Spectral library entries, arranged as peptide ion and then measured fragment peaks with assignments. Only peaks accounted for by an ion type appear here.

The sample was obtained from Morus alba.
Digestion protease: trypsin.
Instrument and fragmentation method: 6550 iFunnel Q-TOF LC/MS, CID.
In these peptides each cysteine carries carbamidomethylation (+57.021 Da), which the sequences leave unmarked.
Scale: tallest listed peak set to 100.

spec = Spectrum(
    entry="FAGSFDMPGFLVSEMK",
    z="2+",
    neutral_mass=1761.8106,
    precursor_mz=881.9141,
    mz_values=[120.081,130.084,147.112,191.116,278.148,363.161,492.228,494.219,593.292,601.332,607.251,756.297,872.904,1007.514,1138.568,1253.584,1400.650],
    intensity_values=[21,17,46,27,29,47,20,28,60,21,31,46,32,100,25,22,24],
    annotation=["immonium F","y_1-NH3","y_1","a_2","y_2","b_4","b_5-H2O","y_4","y_5","internal PGFLVS","b_6-H2O","b_7","p-H2O 2+","y_9","y_10","y_11","y_12"]
)
Estimated probability: 0.99

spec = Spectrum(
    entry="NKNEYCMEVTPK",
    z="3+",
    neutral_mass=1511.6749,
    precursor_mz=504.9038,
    mz_values=[72.081,104.052,129.101,133.043,136.075,147.113,226.155,244.165,345.218,352.680,405.166,405.665,444.281,486.232,573.320,649.291,704.365,864.395],
    intensity_values=[17,27,23,12,39,13,14,100,25,24,11,11,30,25,31,14,24,13],
    annotation=["immonium V","immonium M","y_1-H2O","immonium C(cam)","immonium Y","y_1","y_2-H2O","y_2","y_3","y_6 2+","b_6 2+","b_6 2+ isotope","y_4","b_4","y_5","b_5","y_6","y_7"]
)
Estimated probability: 0.90

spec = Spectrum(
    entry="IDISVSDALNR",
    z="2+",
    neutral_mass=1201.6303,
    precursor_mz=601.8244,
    mz_values=[72.080,86.095,175.119,201.121,229.117,272.132,411.218,675.342,774.416,861.455],
    intensity_values=[19,100,15,31,25,13,12,41,12,25],
    annotation=["immonium V","immonium L/I","y_1","a_2","b_2","y_2-NH3","b_4-H2O","y_6","y_7","y_8"]
)
Estimated probability: 0.99